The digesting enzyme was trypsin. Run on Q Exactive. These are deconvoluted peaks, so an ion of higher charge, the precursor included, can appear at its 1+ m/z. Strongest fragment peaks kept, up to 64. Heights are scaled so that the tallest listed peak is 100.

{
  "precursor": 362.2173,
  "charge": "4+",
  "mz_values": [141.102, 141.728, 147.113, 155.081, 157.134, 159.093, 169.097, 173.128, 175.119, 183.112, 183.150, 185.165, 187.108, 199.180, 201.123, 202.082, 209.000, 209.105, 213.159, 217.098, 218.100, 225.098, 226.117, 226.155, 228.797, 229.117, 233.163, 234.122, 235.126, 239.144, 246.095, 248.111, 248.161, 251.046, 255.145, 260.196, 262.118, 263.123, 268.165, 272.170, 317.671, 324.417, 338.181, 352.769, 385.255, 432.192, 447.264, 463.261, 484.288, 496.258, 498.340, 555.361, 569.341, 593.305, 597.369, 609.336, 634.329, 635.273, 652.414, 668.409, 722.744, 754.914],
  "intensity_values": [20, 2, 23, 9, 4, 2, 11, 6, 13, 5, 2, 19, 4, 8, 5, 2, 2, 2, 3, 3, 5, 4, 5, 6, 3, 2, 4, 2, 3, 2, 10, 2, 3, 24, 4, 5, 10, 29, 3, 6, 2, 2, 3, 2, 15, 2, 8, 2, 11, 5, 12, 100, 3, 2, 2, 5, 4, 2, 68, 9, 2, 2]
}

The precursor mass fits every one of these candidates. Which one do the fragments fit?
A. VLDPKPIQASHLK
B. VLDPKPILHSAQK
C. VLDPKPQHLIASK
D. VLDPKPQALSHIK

(D)
b and y ions with a match: 5 for A, 3 for B, 4 for C and 7 for D.

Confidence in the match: 99%
Ion assignments:
| m/z | ion |
|---|---|
| 147.113 | y1+ |
| 260.196 | y2+ |
| 484.288 | y4+ |
| 597.369 | y5+ |
| 668.409 | y6+ |
| 447.264 | y8++ |
| 213.159 | b2+ |
| 268.165 | b5-H2O++ |
| 185.165 | a2+ |